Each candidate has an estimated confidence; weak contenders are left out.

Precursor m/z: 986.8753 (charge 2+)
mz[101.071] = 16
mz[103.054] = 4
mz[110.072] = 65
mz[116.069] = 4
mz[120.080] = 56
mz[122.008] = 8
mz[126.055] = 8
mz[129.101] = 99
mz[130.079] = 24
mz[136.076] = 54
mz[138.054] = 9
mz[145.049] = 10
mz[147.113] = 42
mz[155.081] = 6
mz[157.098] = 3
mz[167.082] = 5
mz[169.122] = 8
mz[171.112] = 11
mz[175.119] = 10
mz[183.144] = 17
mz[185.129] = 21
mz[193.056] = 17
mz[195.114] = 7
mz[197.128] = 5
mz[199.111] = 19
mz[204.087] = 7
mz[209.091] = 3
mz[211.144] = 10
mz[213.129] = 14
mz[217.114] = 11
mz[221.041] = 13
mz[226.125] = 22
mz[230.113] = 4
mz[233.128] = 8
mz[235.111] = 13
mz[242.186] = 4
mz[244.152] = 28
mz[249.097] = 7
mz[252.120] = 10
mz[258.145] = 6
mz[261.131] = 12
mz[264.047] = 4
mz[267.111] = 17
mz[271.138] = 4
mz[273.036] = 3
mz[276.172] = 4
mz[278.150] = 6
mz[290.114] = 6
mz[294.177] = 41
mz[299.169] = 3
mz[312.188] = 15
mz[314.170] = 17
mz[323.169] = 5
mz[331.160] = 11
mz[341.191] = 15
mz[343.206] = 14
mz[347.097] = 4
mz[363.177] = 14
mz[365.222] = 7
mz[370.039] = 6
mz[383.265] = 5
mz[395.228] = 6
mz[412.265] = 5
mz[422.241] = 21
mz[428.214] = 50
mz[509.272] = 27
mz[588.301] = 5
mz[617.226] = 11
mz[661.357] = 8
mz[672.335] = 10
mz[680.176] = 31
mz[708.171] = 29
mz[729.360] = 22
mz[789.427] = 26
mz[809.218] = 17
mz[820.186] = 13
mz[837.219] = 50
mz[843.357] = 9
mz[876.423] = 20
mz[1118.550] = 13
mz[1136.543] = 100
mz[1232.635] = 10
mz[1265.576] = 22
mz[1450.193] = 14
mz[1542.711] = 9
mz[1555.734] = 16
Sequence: C[Methylthio]AC[Methylthio]SNHEPYFGYSGAFK (99%)
Mods: methylthio (MMTS) blocking on C1 and methylthio (MMTS) blocking on C3
Formula: C86H117N21O25S4
Calculated monoisotopic mass: 1971.7412 Da
Explained intensity: 54%
Taxon: Bos taurus
Order not fixed by the main ion series: C1-A2, S4-H6, P8-Y9
Labelled peaks: 147.113 (y1+), 294.177 (y2+), 365.222 (y3+), 422.241 (y4+), 509.272 (y5+), 672.335 (y6+), 729.360 (y7+), 876.423 (y8+), 1136.543 (y10+), 1265.576 (y11+), 221.041 (b2+), 370.039 (b3+), 708.171 (b6+), 837.219 (b7+), 129.101 (y1-H2O+), 276.172 (y2-H2O+), 820.186 (b7-NH3+), 122.008 (a1+), 680.176 (a6+), 809.218 (a7+), 249.097 (HE-H2O internal), 267.111 (HE internal), 110.072 (H immonium), 120.080 (F immonium), 136.076 (Y immonium)

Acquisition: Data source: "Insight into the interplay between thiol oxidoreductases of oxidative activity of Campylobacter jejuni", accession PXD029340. The sample was obtained from Campylobacter jejuni subsp. jejuni 81116. Conditions of this sample: strain: 81116; genome: CP000814; material: cells; extract: periplasmic proteins (osmotic shock, TCA precipitation); medium: BHI with 5% fetal bovine serum; time: 16-18 h; setting: microaerobic, 37 °C. Digest: trypsin. Acquired on Q Exactive.